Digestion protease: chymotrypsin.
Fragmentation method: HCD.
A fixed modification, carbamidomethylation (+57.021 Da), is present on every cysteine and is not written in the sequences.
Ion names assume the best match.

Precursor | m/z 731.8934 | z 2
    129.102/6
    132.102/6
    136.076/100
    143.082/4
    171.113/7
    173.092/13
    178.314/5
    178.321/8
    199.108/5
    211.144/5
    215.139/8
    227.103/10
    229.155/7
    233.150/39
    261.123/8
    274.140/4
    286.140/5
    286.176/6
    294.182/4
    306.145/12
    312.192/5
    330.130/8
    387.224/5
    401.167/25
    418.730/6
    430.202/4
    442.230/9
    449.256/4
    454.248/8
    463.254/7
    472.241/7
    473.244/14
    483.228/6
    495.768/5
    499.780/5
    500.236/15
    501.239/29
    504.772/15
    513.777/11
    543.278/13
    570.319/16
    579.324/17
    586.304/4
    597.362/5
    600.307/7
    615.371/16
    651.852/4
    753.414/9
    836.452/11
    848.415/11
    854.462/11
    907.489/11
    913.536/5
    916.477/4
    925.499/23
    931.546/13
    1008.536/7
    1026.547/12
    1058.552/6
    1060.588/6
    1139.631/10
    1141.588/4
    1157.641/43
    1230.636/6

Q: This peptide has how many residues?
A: 14 residues in total.

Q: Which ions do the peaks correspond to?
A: imm. Y at 136.08, y(11) at 1157.64, y(2) at 233.15, y(11)²⁺ at 579.32, y(6) at 615.37, y(11)-H2O²⁺ at 570.32, int PESKT at 543.28, y(9) at 931.55, int TA at 173.09, b(3) at 306.15, b(8) at 848.42, y(11)-H2O at 1139.63, int PE at 227.10, int PESK at 442.23, int YP at 261.12, y(2)-H2O at 215.14, int TP-CO at 171.11, y(10) at 1060.59, b(10) at 1058.55, y(1) at 132.10, y(3)-H2O at 286.18, b(12) at 1230.64, y(4)-H2O at 387.22, int TP at 199.11, y(6)-H2O at 597.36, int TPL at 312.19, y(9)-H2O at 913.54, int PL at 211.14, y(12)-H2O²⁺ at 651.85, b(11)-H2O at 1141.59, int TAT at 274.14, b(2) at 143.08, int TPL-H2O at 294.18

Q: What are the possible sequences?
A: AAYPESKTPLTATL
ID confidence: 0.99

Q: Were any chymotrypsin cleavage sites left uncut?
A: missed=1; after L10.